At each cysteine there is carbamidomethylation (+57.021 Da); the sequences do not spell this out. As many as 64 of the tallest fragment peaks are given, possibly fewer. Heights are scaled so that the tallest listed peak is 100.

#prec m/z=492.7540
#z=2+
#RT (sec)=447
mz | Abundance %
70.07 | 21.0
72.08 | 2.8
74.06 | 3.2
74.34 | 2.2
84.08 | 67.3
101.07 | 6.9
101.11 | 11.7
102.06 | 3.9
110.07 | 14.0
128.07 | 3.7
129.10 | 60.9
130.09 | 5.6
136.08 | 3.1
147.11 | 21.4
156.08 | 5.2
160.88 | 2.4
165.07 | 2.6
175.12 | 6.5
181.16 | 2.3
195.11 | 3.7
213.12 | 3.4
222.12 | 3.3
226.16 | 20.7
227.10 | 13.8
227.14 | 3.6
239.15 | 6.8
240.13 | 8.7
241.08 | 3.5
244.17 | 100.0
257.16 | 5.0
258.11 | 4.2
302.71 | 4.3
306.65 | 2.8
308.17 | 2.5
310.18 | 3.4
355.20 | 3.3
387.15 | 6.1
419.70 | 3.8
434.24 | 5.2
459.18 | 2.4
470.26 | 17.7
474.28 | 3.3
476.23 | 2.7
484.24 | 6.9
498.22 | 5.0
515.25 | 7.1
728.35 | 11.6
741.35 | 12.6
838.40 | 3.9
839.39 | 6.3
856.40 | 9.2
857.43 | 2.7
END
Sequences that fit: {"KQEEPEPK": 0.99}
Modifications: none; Molecular formula: C42H69N11O16; Theoretical neutral mass: 983.4924 Da; Mass error: +1.1 ppm
Interpreted peaks:
- 244.17: y2
- 84.08: imm. K-NH3
- 129.10: y1-H2O
- 147.11: y1
- 70.07: imm. P
- 226.16: y2-H2O
- 470.26: y4
- 227.10: int EP
- 741.35: b6
- 101.11: a1
- 728.35: y6
- 856.40: y7
- 240.13: b2-NH3
- 515.25: b4
- 101.07: imm. Q
- 484.24: p-NH3++
- 239.15: b2-H2O
- 839.39: y7-NH3
- 387.15: int QEE
- 130.09: y1-NH3
- 498.22: b4-NH3
- 257.16: b2
- 258.11: int QE
- 102.06: imm. E
- 838.40: b7
- 419.70: b7++
- 227.14: y2-NH3
- 355.20: y3-H2O
- 306.65: b5++

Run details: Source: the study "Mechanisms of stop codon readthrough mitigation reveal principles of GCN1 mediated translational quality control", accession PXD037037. The study covers Caenorhabditis elegans and Homo sapiens. Cleaved with trypsin. Instrument used: Q Exactive HF. Fragmentation used: HCD.